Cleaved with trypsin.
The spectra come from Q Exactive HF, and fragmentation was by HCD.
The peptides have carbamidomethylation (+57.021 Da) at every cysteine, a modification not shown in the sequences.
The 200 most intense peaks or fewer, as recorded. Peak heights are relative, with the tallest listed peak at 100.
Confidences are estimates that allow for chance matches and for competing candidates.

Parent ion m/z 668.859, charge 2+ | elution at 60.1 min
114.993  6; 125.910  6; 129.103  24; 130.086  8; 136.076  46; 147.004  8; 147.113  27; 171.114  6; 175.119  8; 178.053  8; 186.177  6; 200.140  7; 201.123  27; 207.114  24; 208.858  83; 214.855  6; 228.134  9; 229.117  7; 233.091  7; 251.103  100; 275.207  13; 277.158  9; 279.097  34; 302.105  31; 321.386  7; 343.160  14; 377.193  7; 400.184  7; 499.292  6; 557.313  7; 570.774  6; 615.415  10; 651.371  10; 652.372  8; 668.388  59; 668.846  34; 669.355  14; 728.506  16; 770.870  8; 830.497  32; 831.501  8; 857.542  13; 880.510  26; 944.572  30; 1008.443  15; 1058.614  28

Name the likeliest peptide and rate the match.
DYNSEINIIKK (almost certain, 99%)

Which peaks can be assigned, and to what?
147.113	y1
275.207	y2
615.415	y5
728.506	y6
857.542	y7
944.572	y8
1058.614	y9
279.097	b2
129.103	y1-H2O
130.086	y1-NH3
251.103	a2
200.140	internal-IN-CO
228.134	internal-IN
136.076	immonium Y

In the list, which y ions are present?
y1, y2, y5, y6, y7, y8 and y9.

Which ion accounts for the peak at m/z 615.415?
The peak at m/z 615.415 is assigned to y5, which represents the last 5 residues (NIIKK), charge 1+.

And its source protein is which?
Uncharacterized protein (BSQ49_03825, A0A3Q8CXA5, Liquorilactobacillus hordei), residues 64 to 74.

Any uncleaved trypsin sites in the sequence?
Yes: after K10 (1 in all).